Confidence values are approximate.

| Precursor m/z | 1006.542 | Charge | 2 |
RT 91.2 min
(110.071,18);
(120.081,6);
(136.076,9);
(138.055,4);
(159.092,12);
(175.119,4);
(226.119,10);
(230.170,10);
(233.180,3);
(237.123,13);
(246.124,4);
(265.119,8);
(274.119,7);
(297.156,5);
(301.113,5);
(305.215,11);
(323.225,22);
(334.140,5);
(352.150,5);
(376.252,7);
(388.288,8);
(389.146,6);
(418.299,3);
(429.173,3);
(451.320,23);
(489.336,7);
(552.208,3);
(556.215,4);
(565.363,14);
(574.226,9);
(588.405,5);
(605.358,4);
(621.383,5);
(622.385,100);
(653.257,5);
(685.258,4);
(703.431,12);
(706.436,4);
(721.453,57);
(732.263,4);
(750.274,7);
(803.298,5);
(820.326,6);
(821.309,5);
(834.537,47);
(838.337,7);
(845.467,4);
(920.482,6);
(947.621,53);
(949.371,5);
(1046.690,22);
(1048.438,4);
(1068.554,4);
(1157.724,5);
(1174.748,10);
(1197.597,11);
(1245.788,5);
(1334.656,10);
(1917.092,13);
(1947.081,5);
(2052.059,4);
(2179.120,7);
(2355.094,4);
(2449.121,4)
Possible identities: {"TYSWDNAQVLLVGNK[TMTpro]": "more likely than not", "TYSWDNAQVILVGNK[TMTpro]": "less likely"}
Mass alone cannot separate the I and L versions.
Peak identities (top candidate):
y3 622.385
y4 721.453
y6 947.621
y5 834.537
y1 451.320
y7 1046.690
y2 565.363
a2 237.123
Imm-W 159.092
whole tag 305.215
y8 1174.748
Imm-Y 136.076
b2 265.119
b7 838.337
internal-SW 274.119
b6-17 750.274
internal-SWD 389.146
b7-18 820.326
b7-17 821.309
internal-DNA 301.113
y8-17 1157.724
y9 1245.788
b8-17 949.371
b3 352.150
b5 653.257
b3-18 334.140
internal-SW-28 246.124
y3-17 605.358
b9-17 1048.438
internal-YSWD 552.208
internal-DNAQ 429.173

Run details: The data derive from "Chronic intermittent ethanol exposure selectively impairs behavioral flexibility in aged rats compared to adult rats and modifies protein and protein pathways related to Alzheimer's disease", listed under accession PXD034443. The origin of the sample is Rattus norvegicus. Sample details: material: hippocampus; time: young adult (8 weeks old at start); tmt mix: ethanol gavage and water gavage rats; fraction: 5. Digestion enzyme: trypsin. The instrument in this experiment was Q Exactive HF.